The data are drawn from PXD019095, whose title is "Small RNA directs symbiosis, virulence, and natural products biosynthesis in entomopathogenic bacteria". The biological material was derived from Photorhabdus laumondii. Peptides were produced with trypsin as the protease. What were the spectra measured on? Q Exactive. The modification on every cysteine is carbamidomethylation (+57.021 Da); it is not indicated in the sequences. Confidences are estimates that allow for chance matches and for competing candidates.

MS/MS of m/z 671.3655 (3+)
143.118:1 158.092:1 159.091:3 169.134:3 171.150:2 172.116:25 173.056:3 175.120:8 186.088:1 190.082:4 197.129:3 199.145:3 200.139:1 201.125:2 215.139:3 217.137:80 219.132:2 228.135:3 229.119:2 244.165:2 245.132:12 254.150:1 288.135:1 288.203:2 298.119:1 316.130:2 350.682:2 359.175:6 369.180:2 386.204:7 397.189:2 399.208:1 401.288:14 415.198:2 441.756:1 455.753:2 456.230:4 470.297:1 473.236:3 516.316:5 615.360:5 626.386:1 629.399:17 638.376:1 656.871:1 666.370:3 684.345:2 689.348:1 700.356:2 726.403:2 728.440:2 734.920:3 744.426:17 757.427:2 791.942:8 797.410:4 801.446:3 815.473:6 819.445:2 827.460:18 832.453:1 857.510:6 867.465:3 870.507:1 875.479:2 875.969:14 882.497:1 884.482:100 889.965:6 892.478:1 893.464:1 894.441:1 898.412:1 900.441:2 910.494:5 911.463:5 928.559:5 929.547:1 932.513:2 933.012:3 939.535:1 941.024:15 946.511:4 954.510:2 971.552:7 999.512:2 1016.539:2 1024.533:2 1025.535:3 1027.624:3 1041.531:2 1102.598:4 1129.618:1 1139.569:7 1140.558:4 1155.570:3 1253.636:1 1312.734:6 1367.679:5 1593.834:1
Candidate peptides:
1. MINANRPIMNLDLDLLR (high)
Backbone bonds with an ion: 16 of 16 | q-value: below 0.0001 | From protein: Transcriptional regulator LrhA (lrhA, A0A6L9JNX2) | Taxon: Photorhabdus laumondii | Observed mass: 2011.075 Da | Order not shown by the fragments: none
Peak identities:
175.120  y1
288.203  y2
401.288  y3
516.316  y4
629.399  y5
744.426  y6
857.510  y7
971.552  y8
1102.598  y9
1312.734  y11
656.871  y11++
734.920  y12++
791.942  y13++
827.460  y14++
884.482  y15++
941.024  y16++
245.132  b2
359.175  b3
700.356  b6
350.682  b6++
797.410  b7
399.208  b7++
910.494  b8
455.753  b8++
1041.531  b9
1155.570  b10
158.092  y1-NH3
875.479  y15-H2O++
875.969  y15-NH3++
932.513  y16-NH3++
892.478  b8-H2O
893.464  b8-NH3
217.137  a2
882.497  a8
186.088  internal NA
200.139  internal IN-CO
201.125  internal LD-CO
228.135  internal IN
229.119  internal LD
456.230  internal NANR
684.345  internal PIMNLD
933.012  y16-NH3++ 13C